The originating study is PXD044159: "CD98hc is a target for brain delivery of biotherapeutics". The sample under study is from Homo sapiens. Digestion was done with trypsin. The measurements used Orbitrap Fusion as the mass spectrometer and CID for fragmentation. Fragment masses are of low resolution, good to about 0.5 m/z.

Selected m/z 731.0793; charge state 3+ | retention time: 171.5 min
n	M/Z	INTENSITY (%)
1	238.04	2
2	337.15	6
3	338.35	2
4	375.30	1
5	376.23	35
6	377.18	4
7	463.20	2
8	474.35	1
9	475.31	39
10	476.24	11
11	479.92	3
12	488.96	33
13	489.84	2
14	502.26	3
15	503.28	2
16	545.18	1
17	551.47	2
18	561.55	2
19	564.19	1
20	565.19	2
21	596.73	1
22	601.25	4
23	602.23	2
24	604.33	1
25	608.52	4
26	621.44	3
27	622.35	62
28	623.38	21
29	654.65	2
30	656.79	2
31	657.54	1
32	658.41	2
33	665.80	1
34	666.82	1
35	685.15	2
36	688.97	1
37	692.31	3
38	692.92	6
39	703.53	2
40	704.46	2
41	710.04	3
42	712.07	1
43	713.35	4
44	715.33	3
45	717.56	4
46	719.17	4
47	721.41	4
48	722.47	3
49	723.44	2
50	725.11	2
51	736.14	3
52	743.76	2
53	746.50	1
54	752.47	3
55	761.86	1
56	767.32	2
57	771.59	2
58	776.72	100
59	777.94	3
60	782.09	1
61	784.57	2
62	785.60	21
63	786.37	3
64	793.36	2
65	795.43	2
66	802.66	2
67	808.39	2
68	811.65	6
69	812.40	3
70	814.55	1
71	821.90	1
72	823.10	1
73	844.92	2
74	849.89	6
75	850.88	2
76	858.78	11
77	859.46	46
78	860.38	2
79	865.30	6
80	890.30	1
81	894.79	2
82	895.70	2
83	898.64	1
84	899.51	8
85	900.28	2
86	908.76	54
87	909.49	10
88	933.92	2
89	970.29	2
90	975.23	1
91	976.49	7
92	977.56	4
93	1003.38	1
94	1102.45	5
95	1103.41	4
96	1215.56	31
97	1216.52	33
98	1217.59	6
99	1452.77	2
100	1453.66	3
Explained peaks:
y1 +K[TMT6plex] 376.23
y2 +V 475.31
y3 +F 622.35
y4 +V 721.41
y5 +S 808.39
y7 +PA 976.49
y7++ 488.96
b5 601.25
b9 1102.45
b10 +I 1215.56
b11++ +P 656.79
b12++ +A 692.31
b14++ +SV 785.60
b15++ +F 858.78
b16++ +V 908.76
y4-NH3 704.46
b6-NH3 713.35
b13-H2O 1452.77
b13-NH3 1453.66
b15-H2O++ 849.89
b16-H2O++ 899.51
y1 isotope 377.18
y2 isotope 476.24
y3 isotope 623.38
y7 isotope 977.56
b9 isotope 1103.41
Suggested sequence: VLIFQEENEIPASVFVK[TMT6plex] 0.99
Modified residues: a TMT 6/10/11-plex tag on K17; Monoisotopic mass: 2190.2139 Da; Bond coverage: 9 of 16; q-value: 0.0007; Protein's organism: Homo sapiens; Neutral mass: 2190.216 Da